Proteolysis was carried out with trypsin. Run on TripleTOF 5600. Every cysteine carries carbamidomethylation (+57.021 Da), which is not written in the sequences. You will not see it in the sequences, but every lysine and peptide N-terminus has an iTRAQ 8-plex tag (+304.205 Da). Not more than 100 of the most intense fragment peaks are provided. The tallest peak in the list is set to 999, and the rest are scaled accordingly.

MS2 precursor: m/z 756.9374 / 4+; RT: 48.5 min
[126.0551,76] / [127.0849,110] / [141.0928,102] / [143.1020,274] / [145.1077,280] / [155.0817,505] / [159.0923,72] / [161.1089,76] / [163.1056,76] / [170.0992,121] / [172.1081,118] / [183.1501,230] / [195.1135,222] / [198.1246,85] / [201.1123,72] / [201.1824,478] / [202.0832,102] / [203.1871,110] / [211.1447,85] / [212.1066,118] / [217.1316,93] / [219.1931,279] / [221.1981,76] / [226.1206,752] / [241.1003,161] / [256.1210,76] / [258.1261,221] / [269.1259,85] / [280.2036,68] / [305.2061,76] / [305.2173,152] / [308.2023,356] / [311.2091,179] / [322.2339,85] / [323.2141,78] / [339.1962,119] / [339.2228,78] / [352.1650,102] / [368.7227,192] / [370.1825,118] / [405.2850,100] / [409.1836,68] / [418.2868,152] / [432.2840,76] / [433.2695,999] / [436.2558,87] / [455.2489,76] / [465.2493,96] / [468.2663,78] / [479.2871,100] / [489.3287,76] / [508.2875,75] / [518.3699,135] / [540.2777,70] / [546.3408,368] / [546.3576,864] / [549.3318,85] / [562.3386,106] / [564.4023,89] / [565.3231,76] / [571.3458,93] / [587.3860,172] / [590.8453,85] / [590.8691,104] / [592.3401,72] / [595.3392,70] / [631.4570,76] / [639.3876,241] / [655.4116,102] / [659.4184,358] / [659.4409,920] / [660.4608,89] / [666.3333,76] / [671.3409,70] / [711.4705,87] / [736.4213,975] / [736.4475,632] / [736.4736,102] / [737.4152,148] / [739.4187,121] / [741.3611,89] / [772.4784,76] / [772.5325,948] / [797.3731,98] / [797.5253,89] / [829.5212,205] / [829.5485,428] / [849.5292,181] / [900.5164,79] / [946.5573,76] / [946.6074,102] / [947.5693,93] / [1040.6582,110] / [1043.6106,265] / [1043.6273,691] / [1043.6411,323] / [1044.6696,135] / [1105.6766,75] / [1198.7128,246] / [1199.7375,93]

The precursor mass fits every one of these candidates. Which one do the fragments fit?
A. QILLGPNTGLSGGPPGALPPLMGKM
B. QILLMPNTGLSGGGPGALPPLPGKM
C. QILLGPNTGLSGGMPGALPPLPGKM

C = QILLGPNTGLSGGMPGALPPLPGKM.

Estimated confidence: confident, 99%
What each peak is: b1 at 433.2695 | y4 at 736.4213 | b4 at 772.5325 | b3 at 659.4409 | b2 at 546.3576 | PGA internal at 226.1206 | y7 at 1043.6273 | b5 at 829.5485 | b9 at 1198.7128 | y3 at 639.3876 | y4++ at 368.7227 | y5 at 849.5292 | PGK internal at 587.3860 | a2 at 518.3699 | b7 at 1040.6582 | SGG internal at 202.0832 | PLPGK internal at 797.5253 | PGALP internal at 436.2558 | GPN internal at 269.1259 | y2-NH3 at 565.3231 | a3 at 631.4570 | y6 at 946.5573